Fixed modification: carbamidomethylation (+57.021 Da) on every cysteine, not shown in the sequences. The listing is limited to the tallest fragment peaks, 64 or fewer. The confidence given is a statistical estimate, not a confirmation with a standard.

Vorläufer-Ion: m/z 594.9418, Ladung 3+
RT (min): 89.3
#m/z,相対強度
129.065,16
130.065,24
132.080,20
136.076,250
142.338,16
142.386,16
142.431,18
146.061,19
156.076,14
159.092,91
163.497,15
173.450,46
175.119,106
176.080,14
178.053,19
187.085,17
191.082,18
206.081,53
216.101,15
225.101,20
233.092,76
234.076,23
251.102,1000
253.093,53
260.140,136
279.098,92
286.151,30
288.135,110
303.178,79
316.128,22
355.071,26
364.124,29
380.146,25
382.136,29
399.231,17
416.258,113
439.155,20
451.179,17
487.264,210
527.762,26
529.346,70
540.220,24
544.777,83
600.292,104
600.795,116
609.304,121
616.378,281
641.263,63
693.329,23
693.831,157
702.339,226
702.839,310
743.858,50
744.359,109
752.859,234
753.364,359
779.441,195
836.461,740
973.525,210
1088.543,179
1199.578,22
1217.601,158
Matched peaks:
mz,ion
136.08,imm Y
159.09,imm W
175.12,y1
251.10,a2
253.09,int DH
260.14,int TW-CO
279.10,b2
286.15,y2-NH3
288.14,int TW
303.18,y2
316.13,int WE
364.12,int EDH-H2O
380.15,b3
382.14,int EDH
399.23,y3-NH3
416.26,y3
439.16,int EDHG
487.26,y8^2
529.35,y4
544.78,y9^2
600.29,y10-H2O^2
600.80,y10-H2O^2 isotope
609.30,y10^2
616.38,y5
693.33,y11-H2O^2
693.83,y11-NH3^2
702.34,y11^2
702.84,y11^2 isotope
743.86,y12-H2O^2
752.86,y12^2
753.36,y12^2 isotope
779.44,y6
836.46,y7
973.53,y8
1088.54,y9
1199.58,y10-H2O
1217.60,y10
Top candidate: DYTWEDHGYSLIQR
Estimated confidence: 99%
Modified residues: none
Calculated monoisotopic mass: 1781.8009 Da
Matched intensity: 89%
Source protein: Sestrin-2 (SESN2, P58004)
Location: 341-354
Neutral mass: 1781.804 Da
Specificity: one end was not made by the enzyme
Order taken from the database: D1-Y2

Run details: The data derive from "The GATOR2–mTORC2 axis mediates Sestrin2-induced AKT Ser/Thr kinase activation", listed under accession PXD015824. Sample organism: Homo sapiens. The sample: strain: HepG2; material: cell lysate; extract: anti-Flag pull-down; time: 24 h after adenovirus. Peptides were generated by digestion with trypsin. MS2 spectra: HCD, acquired on Orbitrap Fusion.